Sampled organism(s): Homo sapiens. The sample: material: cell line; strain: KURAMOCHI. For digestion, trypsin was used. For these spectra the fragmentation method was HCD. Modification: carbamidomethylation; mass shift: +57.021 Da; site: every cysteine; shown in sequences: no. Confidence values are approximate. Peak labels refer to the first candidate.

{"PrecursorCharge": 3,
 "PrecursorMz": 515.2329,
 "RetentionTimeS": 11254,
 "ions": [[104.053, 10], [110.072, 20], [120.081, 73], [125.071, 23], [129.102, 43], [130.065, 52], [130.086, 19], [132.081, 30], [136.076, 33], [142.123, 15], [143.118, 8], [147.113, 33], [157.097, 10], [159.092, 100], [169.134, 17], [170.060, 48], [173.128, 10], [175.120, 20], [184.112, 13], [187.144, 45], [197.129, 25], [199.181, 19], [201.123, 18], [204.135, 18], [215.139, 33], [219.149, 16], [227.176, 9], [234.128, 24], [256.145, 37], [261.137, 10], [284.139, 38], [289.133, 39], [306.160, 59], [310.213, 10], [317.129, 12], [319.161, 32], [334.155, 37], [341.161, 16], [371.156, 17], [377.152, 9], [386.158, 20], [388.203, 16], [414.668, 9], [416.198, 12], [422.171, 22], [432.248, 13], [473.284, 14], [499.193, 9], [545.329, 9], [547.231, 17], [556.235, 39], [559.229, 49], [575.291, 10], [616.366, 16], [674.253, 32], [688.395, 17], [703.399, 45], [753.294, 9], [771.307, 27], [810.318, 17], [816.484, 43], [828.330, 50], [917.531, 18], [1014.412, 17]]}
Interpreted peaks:
147.113  y1
422.171  y3
559.229  y4
674.253  y5
771.307  y6
386.158  y6++
828.330  y7
414.668  y7++
1014.412  y8
556.235  y9++
371.156  y9+++
334.155  b2
129.102  y1-H2O
130.086  y1-NH3
753.294  y6-H2O
377.152  y6-H2O++
810.318  y7-H2O
499.193  y8-NH3++
547.231  y9-H2O++
306.160  a2
169.134  internal VP-CO
197.129  internal VP
256.145  internal PW-CO
284.139  internal PW
341.161  internal PWG
110.072  Imm-H
120.081  Imm-F
159.092  Imm-W
Best candidate: WFVPWGPN(+0.98)HCDK [secure]
Calculated mass: 1542.6714 Da | Mass error: +3.5 ppm | Cleavages seen: 9 of 11 | Source protein: Protein wntless homolog (WLS, Q5T9L3) | Taxon: Homo sapiens | Observed mass: 1542.677 Da | Order not shown by the fragments: W1-F2, C10-D11